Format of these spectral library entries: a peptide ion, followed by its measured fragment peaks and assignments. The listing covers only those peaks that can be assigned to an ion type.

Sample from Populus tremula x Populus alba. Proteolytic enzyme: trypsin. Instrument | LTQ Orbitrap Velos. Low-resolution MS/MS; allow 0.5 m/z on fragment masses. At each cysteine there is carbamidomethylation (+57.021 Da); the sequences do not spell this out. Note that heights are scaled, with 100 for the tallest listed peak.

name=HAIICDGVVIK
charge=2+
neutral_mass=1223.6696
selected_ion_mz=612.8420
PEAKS
604.0: 100 p-H2O++
1016.7: 47 y9
903.6: 32 y8
209.1: 27 b2
790.5: 25 y7
866.5: 23 b8
1087.8: 21 y10
904.6: 20 y8 isotope
1017.7: 17 y9 isotope
515.4: 15 y5
1078.6: 14 b10
304.2: 13 b3-H2O
965.6: 13 b9
1079.7: 10 b10 isotope
710.4: 9 b6
867.4: 8 b8 isotope
791.4: 7 y7 isotope
1088.8: 6 y10 isotope
Conf.: firm

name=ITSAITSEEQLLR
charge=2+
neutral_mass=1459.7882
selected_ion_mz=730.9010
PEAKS
975.6: 100 y8
874.5: 62 y7
976.6: 34 y8 isotope
658.5: 28 y5
615.0: 27 y11-H2O++
787.5: 26 y6
1088.8: 21 y9
875.6: 15 y7 isotope
1246.9: 14 y11
373.2: 13 b4
355.2: 12 b4-H2O
486.3: 11 b5
1089.8: 10 y9 isotope
529.5: 10 y4
571.6: 9 y10-H2O++
788.6: 9 y6 isotope
569.5: 9 b6-H2O
288.2: 8 y2
856.6: 7 y7-H2O
468.4: 7 b5-H2O
1247.8: 7 y11 isotope
458.4: 6 a5
1060.6: 6 b10
958.7: 5 y8-NH3
957.6: 5 y8-H2O
488.3: 5 y8++
1070.8: 5 y9-H2O
1268.8: 5 b12-H2O
Conf.: firm

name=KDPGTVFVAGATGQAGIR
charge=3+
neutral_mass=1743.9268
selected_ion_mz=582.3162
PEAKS
601.3: 100 y6
458.1: 44 b9++
544.5: 41 y5
702.4: 36 y7
416.3: 31 y4
345.2: 31 y3
602.4: 31 y6 isotope
830.5: 30 y9
729.8: 29 b16++
422.8: 28 b8++
844.5: 26 b8
742.5: 25 y16-H2O++
745.4: 24 b7
883.5: 22 y10-H2O
665.5: 20 b14++ or y14-H2O++
692.0: 20 b15-H2O++
216.1: 15 a2
915.6: 12 b9
845.5: 12 b8 isotope
897.5: 11 b9-H2O
901.6: 9 y10
175.0: 7 y1
270.1: 6 y2-H2O
Conf.: firm

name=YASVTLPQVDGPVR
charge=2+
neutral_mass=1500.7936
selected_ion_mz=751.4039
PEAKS
867.5: 100 y8
868.5: 39 y8 isotope
617.3: 34 b6-H2O
1081.6: 20 y10
635.2: 17 b6
980.6: 15 y9
1082.6: 11 y10 isotope
428.3: 10 y4
403.1: 7 b4-H2O
543.2: 6 y5
981.6: 5 y9 isotope
522.2: 5 b5
607.3: 4 a6
1074.6: 4 b10
504.2: 3 b5-H2O
1075.5: 3 b10 isotope
842.4: 2 b8-H2O
1180.7: 2 y11
304.0: 2 b3-H2O
941.5: 2 b9-H2O
429.2: 2 y4 isotope
1056.5: 1 b10-H2O
235.1: 1 b2
Conf.: firm

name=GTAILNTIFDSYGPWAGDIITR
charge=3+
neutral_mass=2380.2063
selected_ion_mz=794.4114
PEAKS
674.5: 100 y6
1028.6: 62 y9
514.9: 58 y9++
784.3: 56 b8
726.2: 48 y13++ or b14++
931.5: 36 y8 or b9
854.4: 35 b16++
543.4: 29 y10++
1053.8: 27 b20++
1029.7: 24 y9 isotope
1085.7: 19 y10
856.1: 19 y15++
1046.7: 19 b10
640.0: 18 b12-H2O++
617.5: 17 y5
1296.8: 16 b12
1297.8: 15 b12 isotope
502.4: 14 y4
456.3: 12 b5
389.2: 11 y3
Conf.: firm